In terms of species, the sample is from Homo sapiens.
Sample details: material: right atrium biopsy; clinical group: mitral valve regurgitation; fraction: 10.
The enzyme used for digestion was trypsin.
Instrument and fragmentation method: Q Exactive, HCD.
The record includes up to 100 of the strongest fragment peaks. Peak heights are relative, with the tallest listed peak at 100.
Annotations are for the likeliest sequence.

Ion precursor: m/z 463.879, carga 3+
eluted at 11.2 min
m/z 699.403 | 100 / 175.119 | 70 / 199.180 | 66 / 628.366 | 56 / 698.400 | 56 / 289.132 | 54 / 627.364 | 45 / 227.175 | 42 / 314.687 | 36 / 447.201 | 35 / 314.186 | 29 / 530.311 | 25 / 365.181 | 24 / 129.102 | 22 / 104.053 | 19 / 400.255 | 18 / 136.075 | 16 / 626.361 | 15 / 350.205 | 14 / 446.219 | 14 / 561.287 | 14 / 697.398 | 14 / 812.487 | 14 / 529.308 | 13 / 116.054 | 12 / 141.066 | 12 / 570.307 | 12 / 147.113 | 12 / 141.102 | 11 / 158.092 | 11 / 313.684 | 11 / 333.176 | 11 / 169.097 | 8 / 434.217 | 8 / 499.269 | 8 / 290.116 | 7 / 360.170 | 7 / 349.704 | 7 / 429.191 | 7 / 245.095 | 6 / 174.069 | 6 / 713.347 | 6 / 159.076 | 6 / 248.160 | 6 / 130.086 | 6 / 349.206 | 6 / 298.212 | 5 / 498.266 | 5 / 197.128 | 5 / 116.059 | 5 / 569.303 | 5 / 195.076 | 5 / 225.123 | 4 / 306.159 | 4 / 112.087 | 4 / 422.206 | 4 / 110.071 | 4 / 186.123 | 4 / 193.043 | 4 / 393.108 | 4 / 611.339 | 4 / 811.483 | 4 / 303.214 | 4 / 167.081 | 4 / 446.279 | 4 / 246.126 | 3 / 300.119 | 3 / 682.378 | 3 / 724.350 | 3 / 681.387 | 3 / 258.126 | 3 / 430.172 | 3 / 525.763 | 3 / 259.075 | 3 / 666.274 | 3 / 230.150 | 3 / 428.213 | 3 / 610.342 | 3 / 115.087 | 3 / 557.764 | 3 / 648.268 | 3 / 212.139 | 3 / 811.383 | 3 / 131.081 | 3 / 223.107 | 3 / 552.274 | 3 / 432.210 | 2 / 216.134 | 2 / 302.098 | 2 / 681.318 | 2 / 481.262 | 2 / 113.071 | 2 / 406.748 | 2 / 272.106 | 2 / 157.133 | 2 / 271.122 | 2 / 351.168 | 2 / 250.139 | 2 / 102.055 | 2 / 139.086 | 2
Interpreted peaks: 147.11 y1 +K; 333.18 y3 +GE; 561.29 y5 +ID; 724.35 y6 +Y; 811.38 y7 +S; 216.13 b2 +SK; 432.21 b4 +SE; 666.27 b6 +M(+15.99)S; 129.10 y1-18; 130.09 y1-17; 648.27 b6-18; 102.06 immonium E; 104.05 immonium M; 136.08 immonium Y
Shortlist: {"SKSEM(+15.99)SYIDGEK": "probable"}
Chemical formula: C57H92N14O24S
Theoretical neutral mass: 1388.6130 Da
Matched intensity: 10%
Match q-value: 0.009
Protein match: Sorbin and SH3 domain-containing protein 1 (SORBS1, Q9BX66)
Protein's organism: Homo sapiens